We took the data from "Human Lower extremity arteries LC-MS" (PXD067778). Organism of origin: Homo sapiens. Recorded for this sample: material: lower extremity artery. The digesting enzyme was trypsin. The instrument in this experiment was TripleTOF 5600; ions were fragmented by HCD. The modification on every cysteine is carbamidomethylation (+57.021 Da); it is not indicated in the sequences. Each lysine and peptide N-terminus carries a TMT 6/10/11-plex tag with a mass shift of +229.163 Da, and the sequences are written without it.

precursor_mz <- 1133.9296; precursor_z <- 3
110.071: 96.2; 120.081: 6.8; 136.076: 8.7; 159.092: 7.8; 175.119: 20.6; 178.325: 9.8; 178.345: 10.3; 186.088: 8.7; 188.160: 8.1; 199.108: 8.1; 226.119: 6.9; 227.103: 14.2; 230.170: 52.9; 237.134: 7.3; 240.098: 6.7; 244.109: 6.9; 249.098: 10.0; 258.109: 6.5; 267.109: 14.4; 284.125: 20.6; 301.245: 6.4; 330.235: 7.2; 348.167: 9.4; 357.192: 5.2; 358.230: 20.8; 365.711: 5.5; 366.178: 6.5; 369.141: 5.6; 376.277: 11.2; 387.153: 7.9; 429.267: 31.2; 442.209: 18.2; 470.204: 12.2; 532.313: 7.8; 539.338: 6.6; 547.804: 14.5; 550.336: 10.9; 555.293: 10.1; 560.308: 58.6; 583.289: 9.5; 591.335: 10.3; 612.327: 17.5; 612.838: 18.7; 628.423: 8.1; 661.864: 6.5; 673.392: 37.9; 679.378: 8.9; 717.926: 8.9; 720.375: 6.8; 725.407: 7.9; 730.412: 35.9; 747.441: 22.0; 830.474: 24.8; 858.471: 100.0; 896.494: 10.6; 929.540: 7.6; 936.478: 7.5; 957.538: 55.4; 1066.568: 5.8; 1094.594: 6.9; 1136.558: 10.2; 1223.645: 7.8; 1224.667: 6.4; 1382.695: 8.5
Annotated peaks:
  175.12 y1 +R
  550.34 y4 +LYV
  679.38 y5 +E
  936.48 y7 +QE
  1136.56 y9 +AE
  1382.70 y11 +FV
  358.23 b1 +Q
  429.27 b2 +A
  560.31 b3 +M
  673.39 b4 +L
  730.41 b5 +G
  858.47 b6 +Q
  957.54 b7 +V
  1094.59 b8 +H
  547.80 b8²⁺
  1223.65 b9 +E
  612.33 b9²⁺
  661.86 b10²⁺ +V
  330.24 a1
  532.31 a3
  830.47 a6
  929.54 a7
  186.09 internal-GQ
  199.11 internal-PE-CO
  227.10 internal-PE
  237.13 internal-VH
  240.10 internal-EQ-H2O
  244.11 internal-GW
  249.10 internal-HE-H2O
  258.11 internal-EQ
  267.11 internal-HE
  284.13 internal-PEG
  348.17 internal-VHE-H2O
  357.19 internal-GWL
  366.18 internal-VHE
  369.14 internal-EQE-H2O
  387.15 internal-EQE
  470.20 internal-PEGW
  583.29 internal-PEGWL
  110.07 H immonium
  120.08 F immonium
  136.08 Y immonium
  159.09 W immonium
  230.17 cleaved tag
First choice: QAMLGQVHEVPEGWLIFVAEQEELYVR [firm]
Mods: only the fixed ones | Chemical formula: C153[13C]4H240N37[15N]O44S | Theoretical neutral mass: 3398.7536 Da | Precursor mass error: +3.9 ppm | Backbone bonds with an ion: 16 of 26 | Order not shown by the fragments: P11-I16, F17-V18, A19-E20, Q21-E22, L24-V26